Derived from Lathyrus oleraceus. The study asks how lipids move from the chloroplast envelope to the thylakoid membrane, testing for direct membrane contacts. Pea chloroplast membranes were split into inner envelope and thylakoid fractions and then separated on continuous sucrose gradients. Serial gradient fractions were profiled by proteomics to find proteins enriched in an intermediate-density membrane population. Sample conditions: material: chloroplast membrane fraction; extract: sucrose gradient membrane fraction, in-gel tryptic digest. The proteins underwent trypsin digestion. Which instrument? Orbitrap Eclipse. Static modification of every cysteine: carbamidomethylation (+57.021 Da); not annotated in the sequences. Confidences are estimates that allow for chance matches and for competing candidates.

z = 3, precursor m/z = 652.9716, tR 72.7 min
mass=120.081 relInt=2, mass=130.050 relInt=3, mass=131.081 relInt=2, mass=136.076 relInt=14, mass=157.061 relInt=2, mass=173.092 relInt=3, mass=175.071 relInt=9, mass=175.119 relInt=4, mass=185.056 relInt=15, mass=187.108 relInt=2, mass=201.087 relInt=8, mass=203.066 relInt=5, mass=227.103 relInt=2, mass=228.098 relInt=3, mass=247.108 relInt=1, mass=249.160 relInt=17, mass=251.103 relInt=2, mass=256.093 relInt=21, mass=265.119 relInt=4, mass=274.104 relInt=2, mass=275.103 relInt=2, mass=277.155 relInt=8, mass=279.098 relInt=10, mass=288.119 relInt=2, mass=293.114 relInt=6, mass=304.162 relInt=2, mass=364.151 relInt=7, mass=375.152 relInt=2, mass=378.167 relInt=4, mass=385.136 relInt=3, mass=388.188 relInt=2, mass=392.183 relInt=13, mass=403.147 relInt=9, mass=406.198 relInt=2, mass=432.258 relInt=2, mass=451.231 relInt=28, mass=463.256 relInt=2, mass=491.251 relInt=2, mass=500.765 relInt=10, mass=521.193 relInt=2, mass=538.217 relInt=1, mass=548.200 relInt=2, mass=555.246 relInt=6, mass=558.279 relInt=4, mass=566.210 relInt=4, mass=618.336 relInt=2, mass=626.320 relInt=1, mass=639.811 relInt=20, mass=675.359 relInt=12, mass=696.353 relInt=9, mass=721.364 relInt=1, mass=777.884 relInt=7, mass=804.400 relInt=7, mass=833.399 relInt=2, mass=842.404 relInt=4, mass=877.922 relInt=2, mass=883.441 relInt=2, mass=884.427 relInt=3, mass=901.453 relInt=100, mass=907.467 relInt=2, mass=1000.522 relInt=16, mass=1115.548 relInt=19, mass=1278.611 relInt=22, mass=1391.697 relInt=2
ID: DSAEYIYDVPEGWKER
Match confidence: confident
Modifications: none
Molecular formula: C88H125N21O30
Matched intensity: 95%
Backbone bonds with an ion: 14 of 15
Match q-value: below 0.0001
Organism: Pisum sativum
Measured neutral mass: 1955.893 Da
Marked peaks:
imm Y	136.076
int AE-28	173.092
a2	175.071
y1	175.119
b2-18	185.056
int AE	201.087
b2	203.066
int PE	227.103
int YI-28	249.160
int YD-28	251.103
b3-18	256.093
int EY-28	265.119
b3	274.104
int EY-18	275.103
int YI	277.155
int YD	279.098
int SAE	288.119
int EY	293.114
y2	304.162
int AEY	364.151
a4	375.152
int YDV	378.167
b4-18	385.136
int EYI-18	388.188
int IYD	392.183
b4	403.147
int EYI	406.198
y3	432.258
y7(2+)	451.231
int IYDV	491.251
y8(2+)	500.765
a5	538.217
b5-18	548.200
int YIYD	555.246
y9(2+)	558.279
b5	566.210
y4	618.336
y10(2+)	639.811
y5	675.359
y11(2+)	696.353
y12(2+)	777.884
y6	804.400
y13-18(2+)	833.399
y13(2+)	842.404
y14(2+)	877.922
y7-18	883.441
y7-17	884.427
y7	901.453
y8	1000.522
y9	1115.548
y10	1278.611
y11	1391.697